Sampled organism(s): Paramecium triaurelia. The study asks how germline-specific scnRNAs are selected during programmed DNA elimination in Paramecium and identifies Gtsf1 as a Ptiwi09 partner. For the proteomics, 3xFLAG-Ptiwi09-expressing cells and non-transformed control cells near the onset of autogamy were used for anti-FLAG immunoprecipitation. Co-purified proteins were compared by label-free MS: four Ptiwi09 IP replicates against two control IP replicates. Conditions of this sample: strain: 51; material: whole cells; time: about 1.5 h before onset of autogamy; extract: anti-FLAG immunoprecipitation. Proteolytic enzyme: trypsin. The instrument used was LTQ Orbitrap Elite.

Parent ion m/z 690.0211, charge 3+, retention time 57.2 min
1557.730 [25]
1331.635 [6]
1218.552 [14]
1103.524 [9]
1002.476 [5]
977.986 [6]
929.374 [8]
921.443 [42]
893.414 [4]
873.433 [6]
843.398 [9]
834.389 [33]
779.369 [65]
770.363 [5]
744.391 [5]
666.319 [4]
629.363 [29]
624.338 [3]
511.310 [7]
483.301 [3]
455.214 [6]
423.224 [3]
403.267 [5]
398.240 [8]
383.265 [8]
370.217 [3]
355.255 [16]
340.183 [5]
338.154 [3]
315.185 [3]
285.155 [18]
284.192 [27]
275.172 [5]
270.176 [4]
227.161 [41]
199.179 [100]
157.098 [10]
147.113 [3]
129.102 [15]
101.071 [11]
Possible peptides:
#1 LIGVQPEIDTEEDPEKQK (prob. 99%)
Formula: C89H146N22O34 | Calculated monoisotopic mass: 2067.0372 Da | Matched intensity: 78% | Order not fixed by the main ion series: G3-V4, P6-E7, P14-E15
Annotated peaks:
1557.730 [25] (y13)
1331.635 [6] (y11)
1218.552 [14] (y10)
1103.524 [9] (y9)
1002.476 [5] (y8)
977.986 [6] (y17^2+)
929.374 [8] (?)
921.443 [42] (y16^2+)
893.414 [4] (?)
873.433 [6] (y7)
843.398 [9] (y14^2+)
834.389 [33] (y14-18^2+)
779.369 [65] (y13^2+)
770.363 [5] (y13-18^2+)
744.391 [5] (y6)
666.319 [4] (y11^2+)
629.363 [29] (y5)
624.338 [3] (?)
511.310 [7] (?)
483.301 [3] (?)
455.214 [6] (int PEID)
423.224 [3] (?)
403.267 [5] (y3)
398.240 [8] (int IGVQ)
383.265 [8] (b4)
370.217 [3] (?)
355.255 [16] (?)
340.183 [5] (?)
338.154 [3] (?)
315.185 [3] (y5^2+)
285.155 [18] (int GVQ)
284.192 [27] (?)
275.172 [5] (y2)
270.176 [4] (?)
227.161 [41] (?)
199.179 [100] (a2)
157.098 [10] (int GV)
147.113 [3] (y1)
129.102 [15] (y1-18)
101.071 [11] (immonium Q)